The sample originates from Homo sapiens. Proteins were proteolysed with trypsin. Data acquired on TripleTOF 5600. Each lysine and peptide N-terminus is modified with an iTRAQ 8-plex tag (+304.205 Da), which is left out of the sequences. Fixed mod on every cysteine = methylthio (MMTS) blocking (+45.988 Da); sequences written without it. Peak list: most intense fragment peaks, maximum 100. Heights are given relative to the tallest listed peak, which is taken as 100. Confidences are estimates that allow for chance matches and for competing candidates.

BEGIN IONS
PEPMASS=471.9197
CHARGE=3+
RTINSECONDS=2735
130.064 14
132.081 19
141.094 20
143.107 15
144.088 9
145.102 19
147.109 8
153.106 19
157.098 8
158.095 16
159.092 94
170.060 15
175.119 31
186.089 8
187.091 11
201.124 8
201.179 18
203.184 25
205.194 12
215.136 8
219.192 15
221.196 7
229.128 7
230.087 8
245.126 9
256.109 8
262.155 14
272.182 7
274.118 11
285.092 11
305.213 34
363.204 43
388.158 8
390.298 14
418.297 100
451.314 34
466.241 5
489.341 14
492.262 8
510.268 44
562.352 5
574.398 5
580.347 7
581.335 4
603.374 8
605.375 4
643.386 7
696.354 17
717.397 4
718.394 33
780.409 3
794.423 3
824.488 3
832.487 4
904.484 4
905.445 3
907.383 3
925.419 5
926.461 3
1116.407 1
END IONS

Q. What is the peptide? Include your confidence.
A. LAGGDWFTSR, probability 99%

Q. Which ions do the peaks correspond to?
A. y1+ = 175.119 | y2+ = 262.155 | y3+ = 363.204 | y4+ = 510.268 | y5+ = 696.354 | y8+ = 925.419 | b1+ = 418.297 | b2+ = 489.341 | b4+ = 603.374 | b5+ = 718.394 | b6+ = 904.484 | y1-NH3+ = 158.095 | y2-NH3+ = 245.126 | y4-H2O+ = 492.262 | a1+ = 390.298 | p-NH3+++ = 466.241 | AGG internal = 186.089 | imm. W = 159.092 | intact tag = 305.213